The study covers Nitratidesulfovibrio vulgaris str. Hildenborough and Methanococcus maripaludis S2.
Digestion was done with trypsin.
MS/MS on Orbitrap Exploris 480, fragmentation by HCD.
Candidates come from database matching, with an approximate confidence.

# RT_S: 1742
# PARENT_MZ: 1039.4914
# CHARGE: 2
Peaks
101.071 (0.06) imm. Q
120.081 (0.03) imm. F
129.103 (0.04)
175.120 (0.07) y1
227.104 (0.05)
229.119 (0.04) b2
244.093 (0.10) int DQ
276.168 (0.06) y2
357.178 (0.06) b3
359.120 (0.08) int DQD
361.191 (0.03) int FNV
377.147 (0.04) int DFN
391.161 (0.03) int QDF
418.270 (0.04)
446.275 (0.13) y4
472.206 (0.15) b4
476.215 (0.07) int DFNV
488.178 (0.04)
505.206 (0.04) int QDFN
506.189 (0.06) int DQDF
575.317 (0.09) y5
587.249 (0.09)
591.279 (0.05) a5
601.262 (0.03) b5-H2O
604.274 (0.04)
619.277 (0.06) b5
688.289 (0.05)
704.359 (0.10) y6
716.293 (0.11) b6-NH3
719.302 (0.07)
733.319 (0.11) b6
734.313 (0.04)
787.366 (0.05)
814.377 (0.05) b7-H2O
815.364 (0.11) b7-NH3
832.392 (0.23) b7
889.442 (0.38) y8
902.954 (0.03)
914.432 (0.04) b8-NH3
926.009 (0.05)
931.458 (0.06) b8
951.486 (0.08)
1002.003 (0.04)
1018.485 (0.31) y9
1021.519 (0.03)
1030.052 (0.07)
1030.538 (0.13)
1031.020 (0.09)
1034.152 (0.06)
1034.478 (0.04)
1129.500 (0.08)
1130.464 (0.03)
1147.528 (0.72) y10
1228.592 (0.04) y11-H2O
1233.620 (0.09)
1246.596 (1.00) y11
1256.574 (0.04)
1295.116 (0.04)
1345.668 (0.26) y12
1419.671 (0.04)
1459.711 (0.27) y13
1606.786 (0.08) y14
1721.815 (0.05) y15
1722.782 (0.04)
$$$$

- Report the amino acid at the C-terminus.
  Residue: arginine (R).

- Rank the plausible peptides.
  LDQDFNVVEEGQEEGLTR (0.99)